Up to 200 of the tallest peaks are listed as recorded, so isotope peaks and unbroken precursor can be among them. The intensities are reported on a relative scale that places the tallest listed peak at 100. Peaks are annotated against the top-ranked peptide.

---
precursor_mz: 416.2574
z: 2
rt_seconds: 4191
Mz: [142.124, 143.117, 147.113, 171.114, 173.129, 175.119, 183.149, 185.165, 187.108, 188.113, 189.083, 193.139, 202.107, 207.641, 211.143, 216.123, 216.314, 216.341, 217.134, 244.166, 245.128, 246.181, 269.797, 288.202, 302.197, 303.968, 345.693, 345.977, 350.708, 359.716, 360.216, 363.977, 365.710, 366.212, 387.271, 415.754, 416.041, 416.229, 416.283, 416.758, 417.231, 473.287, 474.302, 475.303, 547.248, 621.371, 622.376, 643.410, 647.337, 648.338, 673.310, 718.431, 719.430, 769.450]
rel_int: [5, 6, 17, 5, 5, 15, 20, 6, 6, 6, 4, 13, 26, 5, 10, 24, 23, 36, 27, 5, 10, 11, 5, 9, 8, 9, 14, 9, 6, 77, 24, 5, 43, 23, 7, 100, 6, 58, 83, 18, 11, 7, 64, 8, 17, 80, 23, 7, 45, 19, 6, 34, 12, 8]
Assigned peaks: y_1 (175.12) | y_2 (288.20) | y_3 (387.27) | y_4 (474.30) | y_5 (621.37) | y_6 (718.43) | y_6^2 (359.72) | b_2 (211.14) | y_6-18^2 (350.71) | a_2 (183.15) | int SV (187.11) | int PF-28 (217.13) | int PF (245.13) | y_6^2 M+1 (360.22) | y_4 M+1 (475.30) | y_5 M+1 (622.38) | y_6 M+1 (719.43)
Candidate sequences:
  LPFSVIR [99%]
Modifications: none
Formula: C40H66N10O9
Precursor error: -1.4 ppm
Share of listed intensity explained: 38%
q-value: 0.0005
Taxon: Bos taurus
Neutral mass: 830.500 Da

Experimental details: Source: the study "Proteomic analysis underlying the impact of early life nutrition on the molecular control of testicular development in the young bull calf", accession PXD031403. Derived from Bos taurus. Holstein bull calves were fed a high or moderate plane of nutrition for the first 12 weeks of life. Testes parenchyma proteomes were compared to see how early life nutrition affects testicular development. Testis tissue homogenized, digested with PreOmics iST kit; label-free DDA on Q Exactive HF-X with M-Class UPLC, C18 column, 85 min gradient. The sample: material: testes parenchyma. The digestion used trypsin. Spectra were acquired by HCD fragmentation.